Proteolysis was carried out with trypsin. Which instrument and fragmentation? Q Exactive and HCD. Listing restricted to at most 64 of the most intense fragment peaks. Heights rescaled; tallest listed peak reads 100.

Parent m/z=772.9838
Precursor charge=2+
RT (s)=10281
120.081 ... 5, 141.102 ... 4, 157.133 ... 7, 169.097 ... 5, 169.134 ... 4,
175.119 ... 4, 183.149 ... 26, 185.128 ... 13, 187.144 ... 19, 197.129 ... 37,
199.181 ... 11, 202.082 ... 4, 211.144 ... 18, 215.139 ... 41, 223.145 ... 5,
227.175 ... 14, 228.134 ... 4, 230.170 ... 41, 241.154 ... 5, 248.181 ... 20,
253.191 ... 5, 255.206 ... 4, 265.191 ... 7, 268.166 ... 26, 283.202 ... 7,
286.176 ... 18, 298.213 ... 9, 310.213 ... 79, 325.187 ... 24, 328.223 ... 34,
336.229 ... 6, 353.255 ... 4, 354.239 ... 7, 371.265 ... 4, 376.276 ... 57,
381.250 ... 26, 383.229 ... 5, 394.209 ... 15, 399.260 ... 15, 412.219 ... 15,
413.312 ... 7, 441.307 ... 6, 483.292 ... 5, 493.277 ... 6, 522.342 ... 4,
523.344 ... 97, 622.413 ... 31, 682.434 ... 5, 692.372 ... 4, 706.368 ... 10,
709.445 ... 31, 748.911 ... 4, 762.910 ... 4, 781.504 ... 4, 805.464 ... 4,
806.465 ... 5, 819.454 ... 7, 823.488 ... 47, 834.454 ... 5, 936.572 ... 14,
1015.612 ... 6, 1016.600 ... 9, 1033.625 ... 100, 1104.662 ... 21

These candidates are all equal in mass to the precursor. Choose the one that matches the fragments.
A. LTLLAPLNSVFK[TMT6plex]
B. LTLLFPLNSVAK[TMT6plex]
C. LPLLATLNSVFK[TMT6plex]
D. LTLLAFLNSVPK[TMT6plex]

Choose A, LTLLAPLNSVFK[TMT6plex]. b and y ions matched in the spectrum: 11 for A, 5 for B, 7 for C and 6 for D.

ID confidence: 99%
Explained peaks: 120.08 [imm F]; 141.10 [int AP-CO]; 157.13 [int LA-CO]; 169.10 [int AP]; 183.15 [int PL-CO]; 185.13 [int LA]; 187.14 [a2]; 197.13 [b2-H2O]; 199.18 [int LL-CO]; 202.08 [int NS]; 211.14 [int PL]; 215.14 [b2]; 227.18 [int LL]; 228.13 [int LN]; 230.17 [cleaved tag]; 298.21 [int LLA]; 310.21 [b3-H2O]; 325.19 [int PLN]; 328.22 [b3]; 376.28 [y1]; 399.26 [int TLLA]; 412.22 [int PLNS]; 413.31 [a4]; 441.31 [b4]; 523.34 [y2]; 622.41 [y3]; 709.45 [y4]; 806.47 [y5-NH3]; 823.49 [y5]; 936.57 [y6]; 1015.61 [y7-H2O]; 1016.60 [y7-NH3]; 1033.63 [y7]; 1104.66 [y8]